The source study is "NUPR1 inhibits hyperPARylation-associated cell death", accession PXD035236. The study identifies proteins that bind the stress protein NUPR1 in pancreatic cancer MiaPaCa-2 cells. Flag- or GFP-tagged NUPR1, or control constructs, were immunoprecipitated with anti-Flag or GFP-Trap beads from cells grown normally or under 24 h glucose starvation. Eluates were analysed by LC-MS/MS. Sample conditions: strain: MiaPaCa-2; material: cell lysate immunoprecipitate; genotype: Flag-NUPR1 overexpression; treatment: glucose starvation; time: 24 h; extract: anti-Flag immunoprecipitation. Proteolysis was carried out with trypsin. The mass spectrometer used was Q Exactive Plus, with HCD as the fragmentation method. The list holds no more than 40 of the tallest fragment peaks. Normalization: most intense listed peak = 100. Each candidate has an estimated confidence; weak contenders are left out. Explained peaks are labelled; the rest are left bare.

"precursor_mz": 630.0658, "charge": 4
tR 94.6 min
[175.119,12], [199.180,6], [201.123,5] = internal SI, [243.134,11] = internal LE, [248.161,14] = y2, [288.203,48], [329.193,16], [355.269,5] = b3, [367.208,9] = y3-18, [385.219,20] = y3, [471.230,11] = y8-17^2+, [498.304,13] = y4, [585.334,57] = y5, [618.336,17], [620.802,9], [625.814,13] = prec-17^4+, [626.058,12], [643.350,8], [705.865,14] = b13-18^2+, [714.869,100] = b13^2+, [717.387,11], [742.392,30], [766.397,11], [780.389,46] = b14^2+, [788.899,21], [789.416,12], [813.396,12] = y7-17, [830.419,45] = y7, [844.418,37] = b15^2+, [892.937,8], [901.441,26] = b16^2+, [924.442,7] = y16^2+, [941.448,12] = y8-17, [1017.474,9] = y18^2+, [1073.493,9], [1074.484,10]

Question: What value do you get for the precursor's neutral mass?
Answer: Subtract 1.00728 from the m/z and multiply the result by 4: 2516.234 Da.

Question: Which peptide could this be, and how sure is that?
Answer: KLLEGEESRLESGMQNMSIHTK (confidence 0.99)

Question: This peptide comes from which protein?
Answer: Keratin, type II cytoskeletal 8 (KRT8, P05787), residues 393 to 414.

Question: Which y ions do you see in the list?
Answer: y2, y3, y4, y5, y7, y16 and y18.